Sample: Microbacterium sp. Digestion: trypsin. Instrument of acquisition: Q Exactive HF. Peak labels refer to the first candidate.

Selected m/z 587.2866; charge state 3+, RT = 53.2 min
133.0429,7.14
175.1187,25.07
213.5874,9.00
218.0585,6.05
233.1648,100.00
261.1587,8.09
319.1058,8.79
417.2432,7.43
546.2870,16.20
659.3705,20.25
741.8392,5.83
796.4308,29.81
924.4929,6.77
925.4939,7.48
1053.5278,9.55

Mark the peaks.
y1 at 175.1187; y3 at 417.2432; y4 at 546.2870; y5 at 659.3705; y6 at 796.4308; y7 at 924.4929; y8 at 1053.5278; b2 at 261.1587; y12-NH3²⁺ at 741.8392; a2 at 233.1648; internal C[Carbamidomethyl]G at 218.0585; internal C[Carbamidomethyl]GT at 319.1058; imm. C(cam) at 133.0429; y7 M+1 at 925.4939

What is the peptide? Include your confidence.
FIC[Carbamidomethyl]GTQEQHLELER [99%]